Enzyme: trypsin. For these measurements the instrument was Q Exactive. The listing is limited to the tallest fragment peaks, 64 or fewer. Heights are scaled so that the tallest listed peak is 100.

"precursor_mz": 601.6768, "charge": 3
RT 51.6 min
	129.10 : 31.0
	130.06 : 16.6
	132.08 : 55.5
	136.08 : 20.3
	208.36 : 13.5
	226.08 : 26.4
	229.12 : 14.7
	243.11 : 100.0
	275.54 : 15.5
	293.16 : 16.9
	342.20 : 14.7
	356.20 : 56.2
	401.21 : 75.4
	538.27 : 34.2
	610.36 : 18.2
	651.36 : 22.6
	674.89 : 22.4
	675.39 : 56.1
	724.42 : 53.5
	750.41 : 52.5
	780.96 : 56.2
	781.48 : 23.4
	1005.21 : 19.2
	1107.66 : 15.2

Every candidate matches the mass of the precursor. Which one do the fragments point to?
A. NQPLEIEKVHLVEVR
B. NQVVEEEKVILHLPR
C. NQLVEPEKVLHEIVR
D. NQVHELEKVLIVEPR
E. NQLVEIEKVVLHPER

E
Series b and y, matched ions: 3 for A, 2 for B, 6 for C, 3 for D and 10 for E.

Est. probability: 0.99
Ion assignments:
| m/z | ion |
|---|---|
| 243.11 | b2 |
| 401.21 | y3 |
| 356.20 | b3 |
| 780.96 | y13++ |
| 724.42 | y12++ |
| 750.41 | y6 |
| 538.27 | y4 |
| 226.08 | b2-NH3 |
| 651.36 | y5 |
| 674.89 | y11++ |
| 610.36 | y10++ |
| 342.20 | LVE internal |
| 229.12 | VE internal |